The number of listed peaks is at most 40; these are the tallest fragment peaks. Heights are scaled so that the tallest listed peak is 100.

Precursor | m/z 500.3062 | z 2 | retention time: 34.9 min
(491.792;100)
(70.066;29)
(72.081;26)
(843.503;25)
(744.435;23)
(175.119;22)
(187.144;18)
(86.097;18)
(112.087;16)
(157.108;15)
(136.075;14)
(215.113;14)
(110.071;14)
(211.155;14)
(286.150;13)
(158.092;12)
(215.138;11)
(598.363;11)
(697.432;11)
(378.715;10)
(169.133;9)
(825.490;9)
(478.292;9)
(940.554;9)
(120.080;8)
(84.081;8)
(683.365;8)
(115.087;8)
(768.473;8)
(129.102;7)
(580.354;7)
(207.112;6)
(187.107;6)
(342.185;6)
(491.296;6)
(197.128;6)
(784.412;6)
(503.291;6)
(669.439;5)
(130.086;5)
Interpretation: RVAAVTVAGR (prob. 99%)
Molecular formula: C42H78N16O12 | Bond coverage: 7 of 9 | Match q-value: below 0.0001 | From protein: Probable ATP-dependent RNA helicase DHX35 (Dhx35, A2ACQ1) | Location: 110-119 | Order not shown by the fragments: A3-V5
Annotated peaks: p-17^2+ (491.792) | Imm-V (72.081) | y9 (843.503) | y8 (744.435) | y1 (175.119) | Imm-R-17 (112.087) | y1-18 (157.108) | y2-17 (215.113) | y3-17 (286.150) | y1-17 (158.092) | b6 (598.363) | b7 (697.432) | b9 (825.490) | b8 (768.473) | b6-18 (580.354) | p-18^2+ (491.296) | y5 (503.291) | a7 (669.439)

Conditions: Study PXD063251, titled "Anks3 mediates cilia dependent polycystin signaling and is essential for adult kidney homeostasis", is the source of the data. The sample was prepared from Mus musculus. Conditions of this sample: strain: Pkd1 flox/flox; Pax8rtTA; TetOCre; material: primary kidney cell culture; extract: anti-Anks3 immunoprecipitate, 75 kDa gel band. The digestion used trypsin. Instrument | Q Exactive Plus.